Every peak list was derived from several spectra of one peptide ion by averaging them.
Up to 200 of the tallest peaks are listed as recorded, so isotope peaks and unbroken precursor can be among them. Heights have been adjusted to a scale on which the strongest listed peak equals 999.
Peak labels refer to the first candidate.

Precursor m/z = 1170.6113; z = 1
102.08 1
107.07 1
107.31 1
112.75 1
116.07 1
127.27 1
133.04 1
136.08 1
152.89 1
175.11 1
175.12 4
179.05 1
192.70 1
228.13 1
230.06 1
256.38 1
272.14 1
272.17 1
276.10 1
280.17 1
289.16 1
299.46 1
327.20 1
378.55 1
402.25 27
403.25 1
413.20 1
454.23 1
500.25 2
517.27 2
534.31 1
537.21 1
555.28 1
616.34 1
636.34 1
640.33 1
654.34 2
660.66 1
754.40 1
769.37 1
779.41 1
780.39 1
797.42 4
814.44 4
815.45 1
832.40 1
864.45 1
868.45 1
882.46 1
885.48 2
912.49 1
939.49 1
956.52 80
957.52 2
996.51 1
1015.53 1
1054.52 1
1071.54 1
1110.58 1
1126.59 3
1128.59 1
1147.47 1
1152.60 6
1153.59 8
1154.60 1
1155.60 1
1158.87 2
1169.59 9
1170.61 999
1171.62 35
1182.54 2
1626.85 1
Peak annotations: 175.12 [y(1) +R]; 289.16 [y(2) +N]; 402.25 [y(3) +L]; 517.27 [y(4) +D]; 616.34 [y(5) +V]; 814.44 [y(7) +PT]; 885.48 [y(8) +A]; 956.52 [y(9) +A]; 1071.54 [y(10) +D]; 454.23 [b(5)]; 555.28 [b(6) +T]; 654.34 [b(7) +V]; 769.37 [b(8) +D]; 882.46 [b(9) +L]; 996.51 [b(10) +N]; 797.42 [y(7)-NH3]; 868.45 [y(8)-NH3]; 939.49 [y(9)-NH3]; 1054.52 [y(10)-NH3]; 636.34 [b(7)-H2O]; 864.45 [b(9)-H2O]; 1152.60 [parent-H2O]; 1153.59 [parent-NH3]; 1170.61 [parent]; 228.13 [int. LN]; 413.20 [int. PTVD]; 640.33 [int. PTVDLN]; 403.25 [y(3) isotope]; 815.45 [y(7) isotope]; 957.52 [y(9) isotope]; 1154.60 [parent-NH3 isotope]; 1155.60 [parent-NH3 2nd isotope]; 1171.62 [parent isotope]
Leading candidate: VDAAPTVDLNR
P(correct): 0.99
PTMs: none; Share of listed intensity explained: 98%; Backbone bonds with an ion: 10 of 10; Protein: Keratin, type I cuticular Ha1 (KRT31, Q15323); Residues: 213-223; Protein's organism: Homo sapiens

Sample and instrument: The sample was obtained from Homo sapiens. Fragmentation was done with HCD.